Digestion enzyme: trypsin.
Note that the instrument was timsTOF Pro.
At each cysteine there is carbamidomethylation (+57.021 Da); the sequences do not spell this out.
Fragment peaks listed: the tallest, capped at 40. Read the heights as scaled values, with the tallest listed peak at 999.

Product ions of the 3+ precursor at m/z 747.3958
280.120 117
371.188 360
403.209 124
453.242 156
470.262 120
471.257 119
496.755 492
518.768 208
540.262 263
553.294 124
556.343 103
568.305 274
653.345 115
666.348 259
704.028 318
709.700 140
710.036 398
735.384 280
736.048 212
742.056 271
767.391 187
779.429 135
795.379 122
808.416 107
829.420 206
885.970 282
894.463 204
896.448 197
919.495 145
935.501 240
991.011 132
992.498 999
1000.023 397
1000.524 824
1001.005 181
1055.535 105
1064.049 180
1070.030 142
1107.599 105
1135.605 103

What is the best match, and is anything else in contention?
IQEVLSTHQVLPQNIHPMR
Assignment confidence: very strong, 99%
Other possibilities: n/a

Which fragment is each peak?
371.188 -> b3; 403.209 -> y3; 453.242 -> internal LPQN; 470.262 -> b4; 496.755 -> y8²⁺; 518.768 -> b9²⁺; 540.262 -> y4; 553.294 -> y9²⁺; 568.305 -> b10²⁺; 653.345 -> y5; 709.700 -> y18³⁺; 735.384 -> y12²⁺; 767.391 -> y6; 829.420 -> y14²⁺; 885.970 -> y15²⁺; 919.495 -> b16²⁺; 935.501 -> y16²⁺; 991.011 -> y17-H2O²⁺; 992.498 -> y8; 1000.023 -> y17²⁺; 1000.524 -> y17²⁺ 13C; 1055.535 -> y18-NH3²⁺; 1064.049 -> y18²⁺; 1107.599 -> a10; 1135.605 -> b10